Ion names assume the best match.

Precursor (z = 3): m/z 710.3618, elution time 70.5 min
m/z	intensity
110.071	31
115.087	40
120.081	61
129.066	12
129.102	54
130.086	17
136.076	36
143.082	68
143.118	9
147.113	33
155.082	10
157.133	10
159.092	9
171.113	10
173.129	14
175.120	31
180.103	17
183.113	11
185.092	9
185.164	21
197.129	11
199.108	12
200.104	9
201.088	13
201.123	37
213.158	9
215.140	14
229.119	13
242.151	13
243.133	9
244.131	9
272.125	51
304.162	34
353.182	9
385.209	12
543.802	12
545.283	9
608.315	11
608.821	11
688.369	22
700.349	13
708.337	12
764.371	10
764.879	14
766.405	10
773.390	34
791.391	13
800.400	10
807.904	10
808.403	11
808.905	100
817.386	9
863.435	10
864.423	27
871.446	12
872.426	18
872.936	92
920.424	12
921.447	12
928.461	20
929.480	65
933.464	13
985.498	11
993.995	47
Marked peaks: 175.120 y1 +R, 304.162 y2 +E, 688.369 y6, 543.802 y9^2 +RLE, 608.315 y10^2 +E, 773.390 y12^2 +QW(ox), 808.905 y13^2 +A, 872.936 y14^2 +Q, 929.480 y15^2 +L, 993.995 y16^2 +E, 143.082 b2 +AA, 272.125 b3 +E, 385.209 b4 +L, 700.349 y11-18^2, 764.879 y12-17^2, 800.400 y13-17^2, 864.423 y14-17^2, 115.087 a2, 244.131 a3, 200.104 int(QA), 201.088 int(AE), 215.140 int(EL-28), 242.151 int(LQ), 243.133 int(EL), 159.092 imm. W, 608.821 y10^2+i
ID: AAELQAQW(ox)ERLEALAEER
ID confidence: more likely than not
Also possible: none close
Measured neutral mass: 2128.064 Da

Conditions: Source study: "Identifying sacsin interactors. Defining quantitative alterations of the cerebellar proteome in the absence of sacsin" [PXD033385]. Species listed for the study: Homo sapiens and Mus musculus. Experimental condition: strain: C57BL/6; material: cerebellum; genotype: Sacs knockout; extract: whole tissue lysate (8 M urea); method: Orbitrap Exploris 480. Proteins were subjected to digestion with trypsin. Spectra were acquired by HCD fragmentation.